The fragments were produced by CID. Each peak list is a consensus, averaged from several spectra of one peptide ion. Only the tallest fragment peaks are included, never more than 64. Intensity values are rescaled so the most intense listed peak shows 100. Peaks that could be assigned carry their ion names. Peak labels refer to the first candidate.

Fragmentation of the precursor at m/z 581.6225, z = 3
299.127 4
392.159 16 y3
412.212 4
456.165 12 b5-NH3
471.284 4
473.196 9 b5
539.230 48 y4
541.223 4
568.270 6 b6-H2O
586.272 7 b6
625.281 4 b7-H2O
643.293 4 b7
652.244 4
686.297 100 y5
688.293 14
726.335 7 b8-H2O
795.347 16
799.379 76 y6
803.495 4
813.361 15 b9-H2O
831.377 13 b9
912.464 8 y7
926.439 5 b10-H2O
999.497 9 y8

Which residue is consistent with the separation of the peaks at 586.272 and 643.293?
Difference 57.021, in line with glycine (G) (residue mass 57.021).

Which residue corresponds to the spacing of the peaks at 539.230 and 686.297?
The gap equals 147.067 and corresponds to phenylalanine (F), which has a residue mass of 147.068.

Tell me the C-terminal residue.
The residue is arginine (R).

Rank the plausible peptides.
QSGAELGTSILFFGC(cam)R
Reliability: very strong, 99%
Lower-ranked matches: -

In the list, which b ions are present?
b5, b6, b7 and b9.